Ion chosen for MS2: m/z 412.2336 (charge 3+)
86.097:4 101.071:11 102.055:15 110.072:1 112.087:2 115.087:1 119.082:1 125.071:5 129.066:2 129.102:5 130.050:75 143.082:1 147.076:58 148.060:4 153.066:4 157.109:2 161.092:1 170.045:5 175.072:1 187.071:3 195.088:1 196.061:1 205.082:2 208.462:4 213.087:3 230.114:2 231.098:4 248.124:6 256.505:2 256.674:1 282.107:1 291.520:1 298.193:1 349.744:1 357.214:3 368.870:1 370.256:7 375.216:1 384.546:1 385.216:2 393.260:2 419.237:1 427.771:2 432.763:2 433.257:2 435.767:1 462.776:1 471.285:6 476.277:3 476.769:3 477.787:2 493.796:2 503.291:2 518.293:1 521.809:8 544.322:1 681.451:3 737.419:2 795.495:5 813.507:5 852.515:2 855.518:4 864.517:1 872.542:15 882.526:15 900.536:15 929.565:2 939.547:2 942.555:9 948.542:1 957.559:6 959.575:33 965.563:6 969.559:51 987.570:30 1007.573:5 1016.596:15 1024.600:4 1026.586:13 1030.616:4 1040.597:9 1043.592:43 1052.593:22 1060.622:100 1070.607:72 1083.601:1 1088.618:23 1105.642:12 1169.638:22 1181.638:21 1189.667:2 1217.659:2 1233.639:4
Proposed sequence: RAKRTLSSSTQ - confident
Molecular formula: C49H91N19O18; Calculated monoisotopic mass: 1233.6789 Da; Precursor error: +0.0 ppm; Intensity explained: 61%; Measured neutral mass: 1233.679 Da; Order not fixed by the main ion series: R1-R4, T5-S7
Marked peaks: imm(L/I) 86.097, imm(Q) 101.071, imm(R-NH3) 112.087, y1-H2O 129.066, y1-NH3 130.050, y1 147.076, SS internal 175.072, y2-H2O 230.114, y2-NH3 231.098, y2 248.124, b4 2+ 256.674, b5-H2O 2+ 298.193, b7-H2O 795.495, b7 813.507, a8 872.542, b8-H2O 882.526, b8 900.536, a9 959.575, b9-H2O 969.559, b9 987.570, a10 1060.622, b10-H2O 1070.607, b10 1088.618

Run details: Sampled organism(s): Homo sapiens. Affinity- and ion-exchange-purified Sgk3 was reduced, alkylated with iodoacetamide, digested with GluC in urea/ammonium bicarbonate, and desalted on C18 stagetips. Nano-LC on a C18 column with a 60 min gradient, then data-dependent HCD on a Q Exactive HF or HF-X. Sample details: strain: HEK 293T cells (expression host); material: purified recombinant Sgk3 protein; extract: GluC digest. Peptides were generated by digestion with Glu-C. Multiply charged fragments may be listed at their singly charged m/z, since the data were charge-deconvoluted.